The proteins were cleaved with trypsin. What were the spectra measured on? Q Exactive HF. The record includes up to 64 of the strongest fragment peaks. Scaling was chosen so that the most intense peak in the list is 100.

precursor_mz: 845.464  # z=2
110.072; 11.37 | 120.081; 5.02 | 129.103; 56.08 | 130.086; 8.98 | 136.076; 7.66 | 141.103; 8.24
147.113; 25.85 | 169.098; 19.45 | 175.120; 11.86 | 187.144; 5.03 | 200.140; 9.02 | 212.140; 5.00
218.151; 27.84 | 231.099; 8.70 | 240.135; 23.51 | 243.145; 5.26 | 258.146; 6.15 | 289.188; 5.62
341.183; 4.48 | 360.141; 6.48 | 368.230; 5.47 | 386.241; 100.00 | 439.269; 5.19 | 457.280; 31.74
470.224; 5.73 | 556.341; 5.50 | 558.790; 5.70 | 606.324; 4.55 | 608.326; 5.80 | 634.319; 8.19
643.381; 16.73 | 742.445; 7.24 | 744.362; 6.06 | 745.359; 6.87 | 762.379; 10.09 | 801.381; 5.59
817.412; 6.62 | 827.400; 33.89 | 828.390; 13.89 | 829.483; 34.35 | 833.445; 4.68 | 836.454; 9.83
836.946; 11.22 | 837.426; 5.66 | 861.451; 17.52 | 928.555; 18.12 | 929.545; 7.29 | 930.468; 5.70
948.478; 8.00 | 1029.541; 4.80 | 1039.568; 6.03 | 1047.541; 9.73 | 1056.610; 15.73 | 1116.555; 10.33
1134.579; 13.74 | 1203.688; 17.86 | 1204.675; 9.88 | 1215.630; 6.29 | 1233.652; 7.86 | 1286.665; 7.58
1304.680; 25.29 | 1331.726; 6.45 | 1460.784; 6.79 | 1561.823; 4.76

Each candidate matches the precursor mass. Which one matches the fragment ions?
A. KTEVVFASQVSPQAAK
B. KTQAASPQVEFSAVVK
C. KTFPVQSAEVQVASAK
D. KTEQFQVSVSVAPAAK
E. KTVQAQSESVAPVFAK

Answer: D

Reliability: secure
Annotated peaks: 147.113 [y(1)], 218.151 [y(2)], 289.188 [y(3)], 386.241 [y(4)], 457.280 [y(5)], 556.341 [y(6)], 643.381 [y(7)], 742.445 [y(8)], 829.483 [y(9)], 928.555 [y(10)], 1056.610 [y(11)], 1203.688 [y(12)], 1331.726 [y(13)], 1460.784 [y(14)], 1561.823 [y(15)], 634.319 [b(5)], 762.379 [b(6)], 861.451 [b(7)], 948.478 [b(8)], 1047.541 [b(9)], 1134.579 [b(10)], 1233.652 [b(11)], 1304.680 [b(12)], 129.103 [y(1)-H2O], 130.086 [y(1)-NH3], 200.140 [y(2)-H2O], 368.230 [y(4)-H2O], 1039.568 [y(11)-NH3], 212.140 [b(2)-H2O], 341.183 [b(3)-H2O], 470.224 [b(4)-NH3], 744.362 [b(6)-H2O], 745.359 [b(6)-NH3], 930.468 [b(8)-H2O], 1029.541 [b(9)-H2O], 1116.555 [b(10)-H2O], 558.790 [b(10)-H2O(2+)], 1215.630 [b(11)-H2O], 608.326 [b(11)-H2O(2+)], 1286.665 [b(12)-H2O], 606.324 [a(5)], 836.454 [p-H2O(2+)], 836.946 [p-NH3(2+)], 141.103 [int. AP-CO], 169.098 [int. AP], 231.099 [int. TE], 240.135 [int. APA], 258.146 [int. SVA], 120.081 [imm(F)]